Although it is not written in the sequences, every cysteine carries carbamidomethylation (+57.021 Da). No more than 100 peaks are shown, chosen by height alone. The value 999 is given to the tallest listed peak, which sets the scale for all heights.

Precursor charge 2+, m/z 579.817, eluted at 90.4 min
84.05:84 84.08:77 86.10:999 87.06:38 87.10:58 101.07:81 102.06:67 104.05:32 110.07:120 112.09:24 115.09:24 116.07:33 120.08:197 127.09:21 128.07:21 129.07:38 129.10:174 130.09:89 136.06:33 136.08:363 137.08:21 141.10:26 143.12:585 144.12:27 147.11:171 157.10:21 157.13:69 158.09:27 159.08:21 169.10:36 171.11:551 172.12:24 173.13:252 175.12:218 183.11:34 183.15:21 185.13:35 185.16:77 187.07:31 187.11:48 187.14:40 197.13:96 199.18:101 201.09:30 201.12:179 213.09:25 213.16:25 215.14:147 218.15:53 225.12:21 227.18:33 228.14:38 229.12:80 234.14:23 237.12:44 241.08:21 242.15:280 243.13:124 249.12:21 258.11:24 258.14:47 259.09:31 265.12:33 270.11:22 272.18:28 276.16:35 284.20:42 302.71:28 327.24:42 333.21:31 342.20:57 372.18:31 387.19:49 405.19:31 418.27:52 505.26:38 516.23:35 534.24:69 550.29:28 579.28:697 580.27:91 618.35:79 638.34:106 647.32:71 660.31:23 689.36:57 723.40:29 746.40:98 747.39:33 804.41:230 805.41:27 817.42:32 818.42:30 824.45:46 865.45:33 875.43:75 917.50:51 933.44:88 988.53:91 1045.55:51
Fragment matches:
  147.11 y1
  276.16 y2
  405.19 y3
  534.24 y4
  647.32 y5
  746.40 y6
  875.43 y7
  988.53 y8
  171.11 b2
  284.20 b3
  129.10 y1-H2O
  130.09 y1-NH3
  258.14 y2-H2O
  387.19 y3-H2O
  516.23 y4-H2O
  865.45 b8-H2O
  143.12 a2
  372.18 int. IEE
  84.05 Imm-E-H2O
  84.08 Imm-K-NH3
  86.10 Imm-L/I
  102.06 Imm-E
  87.10 Imm-L/I 13C
  144.12 a2 13C
  172.12 b2 13C
Proposed sequence: AVLEVIEEEK
Estimated confidence: secure, 99%
Calculated monoisotopic mass: 1157.6180 Da
Intensity explained: 40%
Backbone bonds with an ion: 8 of 9
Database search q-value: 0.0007
Protein match: Alanine--glyoxylate aminotransferase 2, mitochondrial (CELE_T09B4.8, O02158)
Location: 332-341
Residues the ladder does not order: A1-V2
Looks chimeric with: ILDEALAVCR/2 at m/z 580.31, with y1 175.12, b2 227.18, b3 342.20, y4 505.26, y7 818.42, y8 933.44

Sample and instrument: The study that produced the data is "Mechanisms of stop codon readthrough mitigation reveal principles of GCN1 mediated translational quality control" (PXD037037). Species listed for the study: Caenorhabditis elegans and Homo sapiens. Proteins were proteolysed with trypsin. MS instrument: Q Exactive HF | fragmentation: HCD.